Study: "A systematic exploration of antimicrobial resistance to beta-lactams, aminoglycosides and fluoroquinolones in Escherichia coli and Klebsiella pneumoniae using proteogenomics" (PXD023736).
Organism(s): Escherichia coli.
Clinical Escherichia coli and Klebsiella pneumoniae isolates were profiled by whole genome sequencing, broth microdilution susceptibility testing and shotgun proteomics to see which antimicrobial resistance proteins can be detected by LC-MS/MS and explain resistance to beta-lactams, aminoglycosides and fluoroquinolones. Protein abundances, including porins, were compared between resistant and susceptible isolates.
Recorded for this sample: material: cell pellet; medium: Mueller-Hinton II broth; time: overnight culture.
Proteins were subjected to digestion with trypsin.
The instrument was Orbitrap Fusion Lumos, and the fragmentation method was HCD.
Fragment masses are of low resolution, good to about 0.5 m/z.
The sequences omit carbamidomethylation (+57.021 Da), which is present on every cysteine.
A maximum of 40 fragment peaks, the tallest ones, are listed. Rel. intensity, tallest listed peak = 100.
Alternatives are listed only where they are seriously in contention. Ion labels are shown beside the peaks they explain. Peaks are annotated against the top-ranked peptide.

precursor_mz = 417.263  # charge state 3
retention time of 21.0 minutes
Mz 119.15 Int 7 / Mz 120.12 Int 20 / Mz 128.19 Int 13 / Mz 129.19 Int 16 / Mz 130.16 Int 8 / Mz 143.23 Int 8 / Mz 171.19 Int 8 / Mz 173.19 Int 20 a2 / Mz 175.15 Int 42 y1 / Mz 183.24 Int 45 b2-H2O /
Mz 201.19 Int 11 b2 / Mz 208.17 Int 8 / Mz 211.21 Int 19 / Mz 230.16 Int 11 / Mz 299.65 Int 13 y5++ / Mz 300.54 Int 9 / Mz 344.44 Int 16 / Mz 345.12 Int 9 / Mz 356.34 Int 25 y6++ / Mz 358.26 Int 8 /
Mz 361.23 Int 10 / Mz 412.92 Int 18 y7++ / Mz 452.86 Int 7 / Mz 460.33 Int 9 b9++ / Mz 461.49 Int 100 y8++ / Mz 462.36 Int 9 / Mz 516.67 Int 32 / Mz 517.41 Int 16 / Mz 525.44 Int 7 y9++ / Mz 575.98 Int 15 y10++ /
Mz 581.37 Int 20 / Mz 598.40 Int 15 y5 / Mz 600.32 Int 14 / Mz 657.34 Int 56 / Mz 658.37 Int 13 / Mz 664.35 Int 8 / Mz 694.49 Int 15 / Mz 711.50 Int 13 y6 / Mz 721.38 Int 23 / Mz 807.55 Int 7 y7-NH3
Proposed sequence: VTQPIIGPLRR, probability 99%
Modified residues: none | Calculated mass: 1248.7666 Da | Intensity explained: 47% | Bond coverage: 8 of 10 | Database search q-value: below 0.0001 | Protein: Uncharacterized protein YggT (yggT, P64566) | Organism: Escherichia coli | Order not fixed by the main ion series: G7-L9